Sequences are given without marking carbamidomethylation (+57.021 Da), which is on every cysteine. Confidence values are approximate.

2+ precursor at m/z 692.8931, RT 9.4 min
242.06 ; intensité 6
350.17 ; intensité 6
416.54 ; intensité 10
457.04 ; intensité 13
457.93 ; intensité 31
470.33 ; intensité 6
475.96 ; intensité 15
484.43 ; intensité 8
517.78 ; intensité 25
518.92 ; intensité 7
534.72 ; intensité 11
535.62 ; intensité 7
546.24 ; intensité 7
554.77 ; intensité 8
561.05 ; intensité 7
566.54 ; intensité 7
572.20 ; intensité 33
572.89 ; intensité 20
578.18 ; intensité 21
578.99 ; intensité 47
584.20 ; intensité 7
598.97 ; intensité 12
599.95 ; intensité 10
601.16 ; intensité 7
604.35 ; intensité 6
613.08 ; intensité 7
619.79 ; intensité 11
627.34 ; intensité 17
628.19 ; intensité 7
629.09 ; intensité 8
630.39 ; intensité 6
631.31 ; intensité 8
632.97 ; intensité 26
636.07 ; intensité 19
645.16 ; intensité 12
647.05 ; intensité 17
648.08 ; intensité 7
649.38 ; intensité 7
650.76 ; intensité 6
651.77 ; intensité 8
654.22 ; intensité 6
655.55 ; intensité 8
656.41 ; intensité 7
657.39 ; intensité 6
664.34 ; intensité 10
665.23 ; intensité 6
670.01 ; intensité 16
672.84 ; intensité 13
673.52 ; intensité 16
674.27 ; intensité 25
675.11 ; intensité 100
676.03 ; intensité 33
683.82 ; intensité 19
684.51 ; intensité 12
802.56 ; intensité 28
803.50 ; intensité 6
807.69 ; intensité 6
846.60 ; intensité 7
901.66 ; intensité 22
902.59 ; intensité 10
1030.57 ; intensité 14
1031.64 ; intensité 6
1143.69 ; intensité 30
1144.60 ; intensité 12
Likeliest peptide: LQLEVEEQLKR 0.99
Modifications: none
Molecular formula: C60H105N17O20
Mass error: -0.4 ppm
Matched intensity: 25%
Bond coverage: 6 of 10
From protein: HAUS augmin-like complex subunit 4 (Haus4, Q8BFT2)
Residues: 164-174
Protein's organism: Mus musculus
Neutral mass: 1383.772 Da
Residues the ladder does not order: L1-Q2, E7-Q8, L9-R11
Fragment matches:
416.54  y3
484.43  b4
566.54  b5-NH3
572.20  y9++
655.55  y5-H2O
673.52  y5
683.82  precursor-H2O++
802.56  y6
803.50  y6 M+1
901.66  y7
902.59  y7 M+1
1030.57  y8
1031.64  y8 M+1
1143.69  y9
1144.60  y9 M+1

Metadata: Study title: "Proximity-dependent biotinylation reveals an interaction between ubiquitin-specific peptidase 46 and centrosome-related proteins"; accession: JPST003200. The analysed material came from Mus musculus. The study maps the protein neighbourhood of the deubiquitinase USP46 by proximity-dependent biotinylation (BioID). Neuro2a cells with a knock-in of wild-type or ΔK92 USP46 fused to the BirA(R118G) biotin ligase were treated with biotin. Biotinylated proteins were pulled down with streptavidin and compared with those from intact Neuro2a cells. The sample: strain: Neuro2a; material: cells; treatment: biotin; extract: streptavidin pull-down, SDS-PAGE gel slice, in-gel trypsin digest; method: nanoLC C18, LTQ-Orbitrap Velos Pro, data-dependent CID. enzyme=trypsin. Fragments were measured at unit resolution, so match them within 0.5 m/z.